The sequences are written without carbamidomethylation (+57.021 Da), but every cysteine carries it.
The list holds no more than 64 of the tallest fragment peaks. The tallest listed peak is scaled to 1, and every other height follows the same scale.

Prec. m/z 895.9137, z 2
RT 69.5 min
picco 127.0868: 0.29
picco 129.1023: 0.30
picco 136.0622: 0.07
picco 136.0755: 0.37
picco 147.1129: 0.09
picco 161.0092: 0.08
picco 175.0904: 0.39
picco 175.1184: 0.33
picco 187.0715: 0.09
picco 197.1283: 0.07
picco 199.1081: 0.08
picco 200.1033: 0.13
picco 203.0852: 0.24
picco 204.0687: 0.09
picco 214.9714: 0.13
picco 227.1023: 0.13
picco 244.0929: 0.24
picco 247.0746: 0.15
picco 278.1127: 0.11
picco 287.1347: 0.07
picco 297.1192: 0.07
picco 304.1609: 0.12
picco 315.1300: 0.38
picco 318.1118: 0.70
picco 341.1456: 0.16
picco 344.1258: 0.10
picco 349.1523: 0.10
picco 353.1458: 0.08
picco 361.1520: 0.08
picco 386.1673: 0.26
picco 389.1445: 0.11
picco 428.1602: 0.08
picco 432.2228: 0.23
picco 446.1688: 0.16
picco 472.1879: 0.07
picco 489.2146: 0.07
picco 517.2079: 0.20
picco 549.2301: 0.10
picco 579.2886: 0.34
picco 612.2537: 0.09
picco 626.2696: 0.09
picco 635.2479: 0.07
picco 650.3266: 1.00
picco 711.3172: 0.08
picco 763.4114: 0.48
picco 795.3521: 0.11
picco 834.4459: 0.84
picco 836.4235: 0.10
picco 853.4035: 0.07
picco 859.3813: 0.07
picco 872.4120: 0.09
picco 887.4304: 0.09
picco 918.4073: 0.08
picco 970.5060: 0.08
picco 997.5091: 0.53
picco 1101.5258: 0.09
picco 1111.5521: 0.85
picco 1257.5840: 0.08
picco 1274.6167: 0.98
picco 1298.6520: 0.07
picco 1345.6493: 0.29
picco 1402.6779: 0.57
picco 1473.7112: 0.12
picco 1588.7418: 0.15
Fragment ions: y1 +R = 175.12, y2 +E = 304.16, y3 +Q = 432.22, y4 +F = 579.29, y5 +A = 650.33, y6 +I = 763.41, y7 +A = 834.45, y8 +Y = 997.51, y9 +N = 1111.55, y10 +Y = 1274.62, y11 +A = 1345.65, y12 +G = 1402.68, y13 +A = 1473.71, y14 +D = 1588.74, b2 +AM = 203.09, b3 +D = 318.11, b4 +A = 389.14, b5 +G = 446.17, b6 +A = 517.21, y2-NH3 = 287.13, y10-NH3 = 1257.58, b5-H2O = 428.16, a2 = 175.09, a4 = 361.15, a6 = 489.21, internal-DA = 187.07, internal-AGA = 200.10, internal-DAG = 244.09, internal-MD = 247.07, internal-YN = 278.11, internal-DAGA = 315.13, internal-AYN = 349.15, imm(Y) = 136.08
Peptide: AMDAGAYNYAIAFQER
Confidence: confident
Next best: nothing close
Modifications: none
Share of listed intensity explained: 76%
Bond coverage: 14 of 15
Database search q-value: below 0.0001
Source protein: Geranylgeranyl diphosphate reductase, chloroplastic (GGR, D7FRX5)
Protein's organism: Ectocarpus siliculosus
Measured neutral mass: 1789.813 Da
Order not fixed by the main ion series: A1-M2

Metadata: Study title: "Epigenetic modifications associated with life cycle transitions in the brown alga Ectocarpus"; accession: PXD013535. The analysed material came from Ectocarpus siliculosus. Protease for the digest: trypsin. MS instrument: Q Exactive HF-X | fragmentation: HCD.